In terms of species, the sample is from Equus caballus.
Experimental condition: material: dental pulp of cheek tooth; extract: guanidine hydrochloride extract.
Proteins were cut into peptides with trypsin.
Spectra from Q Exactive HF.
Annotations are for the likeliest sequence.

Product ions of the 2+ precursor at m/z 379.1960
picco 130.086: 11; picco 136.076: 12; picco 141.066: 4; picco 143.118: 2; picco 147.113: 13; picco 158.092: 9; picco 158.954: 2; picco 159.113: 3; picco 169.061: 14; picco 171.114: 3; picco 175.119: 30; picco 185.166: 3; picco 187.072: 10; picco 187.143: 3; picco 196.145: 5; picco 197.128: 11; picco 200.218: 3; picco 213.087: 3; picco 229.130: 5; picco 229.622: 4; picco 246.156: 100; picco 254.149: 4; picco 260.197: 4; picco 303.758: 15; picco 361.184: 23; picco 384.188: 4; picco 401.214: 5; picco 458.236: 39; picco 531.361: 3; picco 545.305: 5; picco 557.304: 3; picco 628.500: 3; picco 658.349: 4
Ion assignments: 175.12 is y1 +R | 246.16 is y2 +A | 361.18 is y3 +D | 458.24 is y4 +P | 229.62 is y4^2+ | 187.07 is b2 +EG | 158.09 is y1-17 | 229.13 is y2-17 | 169.06 is b2-18 | 143.12 is internal GI-28 | 171.11 is internal GI | 213.09 is internal PD
Top candidate: EGIPDAR 0.99
Modifications: none
Elemental formula: C31H52N10O12
Monoisotopic mass: 756.3766 Da
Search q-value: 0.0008
Source protein: Complement C3 (C3, A0A9L0RG95)
Neutral mass: 756.377 Da